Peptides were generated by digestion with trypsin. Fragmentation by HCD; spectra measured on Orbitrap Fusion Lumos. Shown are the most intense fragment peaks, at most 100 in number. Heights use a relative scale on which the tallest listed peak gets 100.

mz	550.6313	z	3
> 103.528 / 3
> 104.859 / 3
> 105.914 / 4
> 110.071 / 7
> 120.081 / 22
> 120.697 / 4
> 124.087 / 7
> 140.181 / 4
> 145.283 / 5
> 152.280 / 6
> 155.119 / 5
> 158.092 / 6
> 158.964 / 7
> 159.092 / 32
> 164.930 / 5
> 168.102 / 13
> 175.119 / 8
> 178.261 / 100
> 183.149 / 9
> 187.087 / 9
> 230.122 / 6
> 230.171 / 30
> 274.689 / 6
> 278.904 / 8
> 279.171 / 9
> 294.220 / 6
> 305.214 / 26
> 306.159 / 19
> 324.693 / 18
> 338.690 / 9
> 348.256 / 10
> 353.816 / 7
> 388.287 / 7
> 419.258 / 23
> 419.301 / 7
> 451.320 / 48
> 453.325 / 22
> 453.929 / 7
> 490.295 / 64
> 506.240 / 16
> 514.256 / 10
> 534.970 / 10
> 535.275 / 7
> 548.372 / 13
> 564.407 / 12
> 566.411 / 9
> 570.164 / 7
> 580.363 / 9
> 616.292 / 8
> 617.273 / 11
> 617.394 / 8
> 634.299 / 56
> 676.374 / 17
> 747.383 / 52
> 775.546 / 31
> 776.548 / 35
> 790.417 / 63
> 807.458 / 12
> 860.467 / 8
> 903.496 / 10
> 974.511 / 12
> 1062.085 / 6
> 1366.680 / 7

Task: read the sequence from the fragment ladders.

In neutral form, the 3+ precursor at m/z 550.6313 has a mass of 1648.872 Da.

Reading from the C-terminal end, the y series starts at water plus a proton (19.018):
y1 175.119: +156.101 = R
y2 306.159: +131.040 = M
y4 506.240: +200.081 = a gap, perhaps A + E
y5 634.299: +128.059 = Q
y6 747.383: +113.084 = L/I
y7 860.467: +113.084 = L/I
y8 974.511: +114.044 = N
What is left from the last y ion to MH+: 675.37 = a gap that this step does not resolve

Start at 1.007 (a proton) and follow the b series from the N-terminus:
b1 419.258: +418.251 = N with the terminal +304.21
b2 490.295: +71.037 = A
b3 676.374: +186.079 = W
b4 790.417: +114.043 = N
b5 903.496: +113.079 = L/I

From these steps alone: (+304.21)-NAWNLLQ[200.081]MR. L is written for L/I.

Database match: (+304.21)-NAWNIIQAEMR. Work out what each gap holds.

200.081 Da is AE, whose residues add up to 200.080.
Calculated mass 1648.868 Da; observed 1648.872 Da.

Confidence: near certain
Assignments: y1-NH3 (158.09) | imm W (159.09) | y1 (175.12) | intact tag (305.21) | y2 (306.16) | b1 (419.26) | b2 (490.30) | y4 (506.24) | y5-H2O (616.29) | y5-NH3 (617.27) | y5 (634.30) | b3 (676.37) | y6 (747.38) | b4 (790.42) | y7 (860.47) | b5 (903.50) | y8 (974.51)